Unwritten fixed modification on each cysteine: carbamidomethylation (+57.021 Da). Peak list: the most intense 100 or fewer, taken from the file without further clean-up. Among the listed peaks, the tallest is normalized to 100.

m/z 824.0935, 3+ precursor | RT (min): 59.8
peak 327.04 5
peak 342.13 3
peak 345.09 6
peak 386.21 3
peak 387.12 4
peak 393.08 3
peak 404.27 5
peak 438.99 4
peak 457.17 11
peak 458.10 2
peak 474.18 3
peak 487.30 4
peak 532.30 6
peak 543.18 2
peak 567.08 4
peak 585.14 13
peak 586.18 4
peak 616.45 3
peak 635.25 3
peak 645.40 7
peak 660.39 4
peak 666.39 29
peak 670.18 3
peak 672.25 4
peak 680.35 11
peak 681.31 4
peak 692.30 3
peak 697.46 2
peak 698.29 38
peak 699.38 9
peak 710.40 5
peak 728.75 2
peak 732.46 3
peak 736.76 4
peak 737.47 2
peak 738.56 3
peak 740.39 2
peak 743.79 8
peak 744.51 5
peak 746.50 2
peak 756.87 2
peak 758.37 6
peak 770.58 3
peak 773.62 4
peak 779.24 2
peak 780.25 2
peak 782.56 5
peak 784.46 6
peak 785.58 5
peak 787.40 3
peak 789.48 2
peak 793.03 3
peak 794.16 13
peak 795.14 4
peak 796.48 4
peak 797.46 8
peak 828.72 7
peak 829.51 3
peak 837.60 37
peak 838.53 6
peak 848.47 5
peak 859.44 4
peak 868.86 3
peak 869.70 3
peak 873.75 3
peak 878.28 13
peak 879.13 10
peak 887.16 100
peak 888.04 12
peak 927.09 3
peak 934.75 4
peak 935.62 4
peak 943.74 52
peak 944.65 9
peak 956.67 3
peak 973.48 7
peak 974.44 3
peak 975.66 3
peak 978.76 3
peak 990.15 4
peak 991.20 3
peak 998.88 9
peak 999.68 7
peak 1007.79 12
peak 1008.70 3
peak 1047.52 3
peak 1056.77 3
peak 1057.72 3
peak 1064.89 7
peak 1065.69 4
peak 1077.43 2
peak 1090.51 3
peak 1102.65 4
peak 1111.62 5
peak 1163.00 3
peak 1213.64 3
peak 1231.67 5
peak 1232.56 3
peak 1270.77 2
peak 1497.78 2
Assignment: [Gln->pyro-Glu]-QETDQLVSNLKEENTLLKQEK (firm)
Modifications: cyclisation to pyroglutamate on the N-terminus; Molecular formula: C105H176N28O40; Calculated mass: 2469.2599 Da; Precursor error: -0.5 ppm; Cleavages seen: 15 of 20; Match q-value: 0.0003; Protein's organism: Mus musculus; Precursor neutral mass: 2469.259 Da; Order not fixed by the main ion series: Q1-T3, N9-L10, Q19-K21
Peak annotations: y3 404.27, y4 532.30, y5 645.40, y6 758.37, y7 859.44, y8 973.48, y9 1102.65, y10 1231.67, y10++ 616.45, y13++ 794.16, y14++ 837.60, y15++ 887.16, y16++ 943.74, y17++ 1007.79, b3 342.13, b4 457.17, b5 585.14, b6 698.29, b10 1111.62, b13 1497.78, y3-H2O 386.21, y15-H2O++ 878.28, y17-H2O+++ or y17-NH3+++ 666.39, y11++ or b6-H2O 680.35, y17-H2O++ or y17-NH3++ 998.88, b4 iso1 458.10, b5 iso1 586.18, b6 iso1 699.38, y8 iso1 974.44, y10 iso1 1232.56

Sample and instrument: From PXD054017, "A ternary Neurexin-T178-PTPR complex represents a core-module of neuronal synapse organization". The study covers Mus musculus and Rattus norvegicus. For digestion, trypsin was used. The spectra were recorded with CID fragmentation. Fragments were measured at unit resolution, so match them within 0.5 m/z.